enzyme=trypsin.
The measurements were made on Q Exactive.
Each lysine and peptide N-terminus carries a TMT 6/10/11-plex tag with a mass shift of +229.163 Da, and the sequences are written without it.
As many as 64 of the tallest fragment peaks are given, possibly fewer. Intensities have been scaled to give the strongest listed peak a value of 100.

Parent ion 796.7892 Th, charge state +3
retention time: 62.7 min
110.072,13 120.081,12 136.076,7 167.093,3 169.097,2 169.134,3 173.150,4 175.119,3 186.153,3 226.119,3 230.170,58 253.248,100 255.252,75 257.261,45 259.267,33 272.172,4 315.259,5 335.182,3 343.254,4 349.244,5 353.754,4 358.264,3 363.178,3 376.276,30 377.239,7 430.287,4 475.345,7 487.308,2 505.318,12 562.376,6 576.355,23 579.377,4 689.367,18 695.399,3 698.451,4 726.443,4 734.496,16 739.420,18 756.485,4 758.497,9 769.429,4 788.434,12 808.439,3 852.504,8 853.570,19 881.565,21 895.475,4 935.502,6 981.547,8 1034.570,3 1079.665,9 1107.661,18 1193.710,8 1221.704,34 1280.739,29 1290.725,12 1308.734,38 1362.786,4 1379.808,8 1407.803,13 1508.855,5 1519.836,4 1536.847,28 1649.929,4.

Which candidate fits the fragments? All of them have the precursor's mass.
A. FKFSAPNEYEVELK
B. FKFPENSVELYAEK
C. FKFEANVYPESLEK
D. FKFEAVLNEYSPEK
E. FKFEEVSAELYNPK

B; FKFPENSVELYAEK. The b and y ion matches total 4 for A, 15 for B, 5 for C, 5 for D and 4 for E.

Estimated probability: 99%
Ions assigned:
230.170 tag ion
1308.734 b7
1221.704 b6
376.276 y1
1280.739 a7
1536.847 b9
576.355 y3
881.565 b3
853.570 a3
1107.661 b5
739.420 y4
734.496 b2
1407.803 b8
505.318 y2
1290.725 b7-H2O
120.081 F immonium
1079.665 a5
1193.710 a6
1379.808 a8
981.547 y6
852.504 y5
377.239 b1
136.076 Y immonium
1508.855 a9
349.244 a1
1649.929 b10
695.399 b8-H2O^2
358.264 y1-H2O
487.308 y2-H2O